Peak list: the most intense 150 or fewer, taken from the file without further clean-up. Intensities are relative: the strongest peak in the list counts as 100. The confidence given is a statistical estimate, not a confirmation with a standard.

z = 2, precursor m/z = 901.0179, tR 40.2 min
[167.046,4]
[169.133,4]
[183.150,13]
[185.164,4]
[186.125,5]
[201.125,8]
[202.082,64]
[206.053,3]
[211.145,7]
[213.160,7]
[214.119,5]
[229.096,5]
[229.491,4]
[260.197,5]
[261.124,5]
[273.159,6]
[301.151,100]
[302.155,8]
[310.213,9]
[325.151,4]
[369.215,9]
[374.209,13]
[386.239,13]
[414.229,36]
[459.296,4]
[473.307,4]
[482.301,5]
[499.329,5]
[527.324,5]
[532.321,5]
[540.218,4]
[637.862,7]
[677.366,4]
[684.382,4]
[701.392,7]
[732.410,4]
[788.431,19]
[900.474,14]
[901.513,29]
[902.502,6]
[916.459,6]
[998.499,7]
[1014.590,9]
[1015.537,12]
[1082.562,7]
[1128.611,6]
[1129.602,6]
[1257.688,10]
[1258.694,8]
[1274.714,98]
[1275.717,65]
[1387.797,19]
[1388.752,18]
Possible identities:
* SNVILPYLLSNNNVIK: high
Modified residues: none; Chemical formula: C82H137N21O24; Calculated mass: 1800.0145 Da; Error: +3.7 ppm; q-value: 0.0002; Measured neutral mass: 1800.021 Da; Stretches of unproven order: S1-N2, P6-Y7, N13-V14, I15-K16
Labelled peaks: b3 301.15; y11 1274.71; y11 iso1 1275.72; b2 202.08; b4 414.23; y12 1387.80; y7 788.43; LPY internal 374.21; a4 386.24; LP-CO internal 183.15; y11-NH3 1257.69; y9 1014.59; LS internal 201.13; y11-NH3 iso1 1258.69; b3 iso1 302.16; LP internal 211.15; y6 701.39; y11++ 637.86; VI internal 213.16; a3 273.16; b5 527.32; PY internal 261.12; NN internal 229.10; NV-CO internal 186.13; y2 260.20; NV internal 214.12; y4 473.31; VI-CO internal 185.16; y6-NH3 684.38

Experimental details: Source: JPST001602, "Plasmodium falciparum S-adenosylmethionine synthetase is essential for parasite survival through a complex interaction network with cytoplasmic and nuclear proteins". Experimental condition: organism: Plasmodium falciparum; strain: NF54; extract: streptavidin pull-down of biotinylated proteins; method: nanoLC-MS/MS Orbitrap Exploris 480 DDA positive mode. Cleavage enzyme: trypsin. Fragmentation technique: HCD.